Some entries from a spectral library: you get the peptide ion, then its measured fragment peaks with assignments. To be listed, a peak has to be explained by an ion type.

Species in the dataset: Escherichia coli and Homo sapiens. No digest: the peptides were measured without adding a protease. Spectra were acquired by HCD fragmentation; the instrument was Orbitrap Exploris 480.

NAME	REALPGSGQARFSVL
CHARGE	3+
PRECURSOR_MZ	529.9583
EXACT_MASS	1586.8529
"mass","Intensity","annotation"
"120.0810","100","immonium F"
"132.1021","77","y1+"
"155.0818","11","internal PG"
"231.1713","9","y2+"
"357.1865","13","b3+"
"442.2791","18","a4+"
"470.2730","73","b4+"
"562.3035","17","b11++"
"621.3751","9","y5+"
"624.3488","29","b6+"
"670.3477","43","b13-H2O++"
"679.3535","83","b13++"
"692.4091","28","y6+"
"693.3714","34","b7-H2O+"
"711.3836","19","b7+"
"719.8793","8","b14-H2O++"
"720.3859","10","b14-H2O++ isotope"
"728.8900","41","b14++"
"820.4671","13","y7+"
"877.4907","14","y8+"
"964.5223","9","y9+"
"1021.5500","11","y10+"
END
Est. probability: 0.99

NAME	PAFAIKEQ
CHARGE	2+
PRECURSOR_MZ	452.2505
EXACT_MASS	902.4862
"mass","Intensity","annotation"
"120.0808","34","immonium F"
"130.0500","13","y1-NH3+"
"141.1024","95","a2+"
"147.0765","18","y1+"
"169.0972","100","b2+"
"191.1189","10","internal AF-CO"
"219.1123","17","internal AF"
"242.1859","19","internal IK"
"258.1097","16","y2-H2O+"
"276.1176","6","y2+"
"290.1504","23","internal AFA"
"313.2243","6","internal AIK"
"316.1653","22","b3+"
"332.1983","9","internal FAI"
"359.2055","6","a4+"
"387.2023","27","b4+"
"403.2373","9","internal AFAI"
"404.2136","59","y3+"
"460.2914","8","internal FAIK"
"500.2856","7","b5+"
"517.2985","33","y4+"
"588.3368","33","y5+"
"717.3963","5","y6-H2O+"
"735.4044","57","y6+"
"739.4128","4","b7-H2O+"
"806.4411","41","y7+"
END
Est. probability: 0.99

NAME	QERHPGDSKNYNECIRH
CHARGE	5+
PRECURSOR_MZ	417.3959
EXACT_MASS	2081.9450
"mass","Intensity","annotation"
"110.0714","100","immonium H"
"136.0758","66","immonium Y"
"156.0770","75","y1+"
"312.1788","15","y2+"
"397.1855","9","b3-NH3+"
"401.6847","11","b7-H2O++"
"402.1773","12","b7-NH3++"
"410.6907","11","b7++"
"413.9898","14","prec-NH3^5"
"425.2653","10","y3+"
"528.2706","22","y4+"
"534.2401","18","b4-NH3+"
"551.2670","33","b4+"
"657.3206","13","y5+"
"771.3582","14","y6+"
END
Est. probability: 0.99